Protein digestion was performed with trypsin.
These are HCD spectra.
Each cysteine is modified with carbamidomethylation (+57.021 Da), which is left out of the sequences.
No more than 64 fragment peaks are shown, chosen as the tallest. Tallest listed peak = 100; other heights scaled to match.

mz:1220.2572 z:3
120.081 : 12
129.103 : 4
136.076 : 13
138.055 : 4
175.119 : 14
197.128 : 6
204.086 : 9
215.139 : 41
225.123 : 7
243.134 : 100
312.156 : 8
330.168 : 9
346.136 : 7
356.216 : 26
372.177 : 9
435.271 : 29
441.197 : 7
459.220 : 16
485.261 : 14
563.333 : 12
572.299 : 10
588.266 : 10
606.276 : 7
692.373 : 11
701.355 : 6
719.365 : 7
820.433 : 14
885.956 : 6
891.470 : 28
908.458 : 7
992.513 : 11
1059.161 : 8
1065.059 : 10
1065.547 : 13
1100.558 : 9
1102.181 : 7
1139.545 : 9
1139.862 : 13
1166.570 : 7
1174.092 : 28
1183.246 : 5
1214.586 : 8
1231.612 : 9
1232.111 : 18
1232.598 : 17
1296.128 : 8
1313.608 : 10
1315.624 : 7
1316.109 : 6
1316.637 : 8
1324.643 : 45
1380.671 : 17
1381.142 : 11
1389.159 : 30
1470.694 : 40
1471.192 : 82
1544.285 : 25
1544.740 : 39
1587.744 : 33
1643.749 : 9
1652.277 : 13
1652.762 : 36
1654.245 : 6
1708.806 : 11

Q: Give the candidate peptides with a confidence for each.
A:
* IEIESFYEGEDFSETLTRAKFEELNMDLFR (confidence 90%)

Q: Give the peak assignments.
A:
m/z 175.119: y1
m/z 435.271: y3
m/z 908.458: y7
m/z 1166.570: y9
m/z 1313.608: y10
m/z 992.513: y16 2+
m/z 1100.558: y18 2+
m/z 1174.092: y19 2+
m/z 1231.612: y20 2+
m/z 1296.128: y21 2+
m/z 1324.643: y22 2+
m/z 1389.159: y23 2+
m/z 1470.694: y24 2+
m/z 1587.744: y26 2+
m/z 1652.277: y27 2+
m/z 1708.806: y28 2+
m/z 1139.545: y28 3+
m/z 243.134: b2
m/z 356.216: b3
m/z 485.261: b4
m/z 572.299: b5
m/z 719.365: b6
m/z 1315.624: y22-H2O 2+
m/z 1316.109: y22-NH3 2+
m/z 1380.671: y23-NH3 2+
m/z 1643.749: y27-NH3 2+
m/z 225.123: b2-H2O
m/z 701.355: b6-H2O
m/z 215.139: a2
m/z 1214.586: precursor-NH3 3+
m/z 312.156: int(IES-H2O)
m/z 330.168: int(IES)
m/z 372.177: int(EIE)
m/z 120.081: imm(F)
m/z 136.076: imm(Y)
m/z 1232.111: y20 2+ isotope
m/z 1471.192: y24 2+ isotope